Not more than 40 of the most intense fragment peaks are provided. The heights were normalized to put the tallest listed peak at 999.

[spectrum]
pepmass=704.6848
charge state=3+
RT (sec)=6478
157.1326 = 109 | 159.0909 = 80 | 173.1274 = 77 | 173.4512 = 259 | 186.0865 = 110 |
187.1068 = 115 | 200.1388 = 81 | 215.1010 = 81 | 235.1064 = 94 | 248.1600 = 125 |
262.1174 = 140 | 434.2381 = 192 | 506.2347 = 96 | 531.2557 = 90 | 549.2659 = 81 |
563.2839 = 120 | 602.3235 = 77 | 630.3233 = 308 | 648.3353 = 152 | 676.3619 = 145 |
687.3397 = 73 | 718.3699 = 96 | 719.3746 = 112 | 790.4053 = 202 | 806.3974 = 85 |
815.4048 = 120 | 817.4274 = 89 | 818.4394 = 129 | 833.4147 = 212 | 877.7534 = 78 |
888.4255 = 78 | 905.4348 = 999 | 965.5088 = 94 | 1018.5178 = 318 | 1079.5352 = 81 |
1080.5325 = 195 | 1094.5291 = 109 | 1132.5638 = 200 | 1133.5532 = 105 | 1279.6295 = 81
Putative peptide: EGKYAVGQFNIN[+0.9840]NLEWTK, very likely / EGKYAVGQFNINN[+0.9840]LEWTK, long shot
PTMs: deamidation on N12 | Calculated monoisotopic mass: 2111.0324 Da | Error: +0.1 ppm | Intensity explained: 66% | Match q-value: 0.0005 | Residues whose order the peaks leave open: E1-A5, G7-Q8, T17-K18
Fragment annotation, taking the likeliest candidate: 159.0909 = imm(W), 186.0865 = int. GQ, 235.1064 = int. YA, 248.1600 = y2, 262.1174 = int. FN, 434.2381 = y3, 531.2557 = b5-18, 549.2659 = b5, 563.2839 = y4, 630.3233 = b6-18, 648.3353 = b6, 676.3619 = y5, 687.3397 = b7-18, 790.4053 = y6, 815.4048 = b8-18, 833.4147 = b8, 905.4348 = y7, 1018.5178 = y8, 1094.5291 = b10, 1132.5638 = y9, 1279.6295 = y10

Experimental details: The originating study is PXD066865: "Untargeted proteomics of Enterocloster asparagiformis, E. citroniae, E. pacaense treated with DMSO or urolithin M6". Sample details: material: cell lysate; treatment: vehicle (DMSO); time: 4 h. Digestion of the proteins employed trypsin. The measurements were made on Orbitrap Fusion.